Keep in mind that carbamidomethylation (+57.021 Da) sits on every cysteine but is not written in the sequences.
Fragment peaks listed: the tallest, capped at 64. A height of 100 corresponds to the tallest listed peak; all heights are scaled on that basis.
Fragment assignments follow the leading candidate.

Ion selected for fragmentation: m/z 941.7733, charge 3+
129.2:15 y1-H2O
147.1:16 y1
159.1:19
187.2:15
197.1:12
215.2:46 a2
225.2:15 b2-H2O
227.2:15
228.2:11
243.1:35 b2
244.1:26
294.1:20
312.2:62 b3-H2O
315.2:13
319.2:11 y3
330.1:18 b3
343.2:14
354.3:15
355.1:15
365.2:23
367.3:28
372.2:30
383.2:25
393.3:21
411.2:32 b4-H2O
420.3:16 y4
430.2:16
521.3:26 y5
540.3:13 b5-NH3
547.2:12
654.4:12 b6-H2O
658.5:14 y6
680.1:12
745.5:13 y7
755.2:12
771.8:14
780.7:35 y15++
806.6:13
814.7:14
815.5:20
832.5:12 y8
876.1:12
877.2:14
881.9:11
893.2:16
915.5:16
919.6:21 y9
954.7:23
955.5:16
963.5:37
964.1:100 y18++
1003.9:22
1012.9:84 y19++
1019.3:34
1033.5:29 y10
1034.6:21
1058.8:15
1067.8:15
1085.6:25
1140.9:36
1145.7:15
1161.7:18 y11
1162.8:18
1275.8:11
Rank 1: ELSVQDQPSLS[Phospho]PTSLQNSSSHTTTAK (fairly confident, 85%) / ELSVQDQPSLSPTS[Phospho]LQNSSSHTTTAK (doubtful, 5%)
Theoretical neutral mass: 2822.2971 Da; Bonds covered: 15 of 25; Protein's organism: Homo sapiens; Residues whose order the peaks leave open: E1-L2, V4-Q7, S9-S11, P12-L15, T24-A25

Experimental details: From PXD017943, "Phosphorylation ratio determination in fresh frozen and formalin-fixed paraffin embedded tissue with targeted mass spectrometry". organism=Homo sapiens. Sample details: material: formalin-fixed paraffin-embedded brain tissue; clinical group: glioblastoma multiforme. These spectra were measured on Orbitrap Fusion Lumos. The fragment scans are low resolution (about ±0.5 m/z).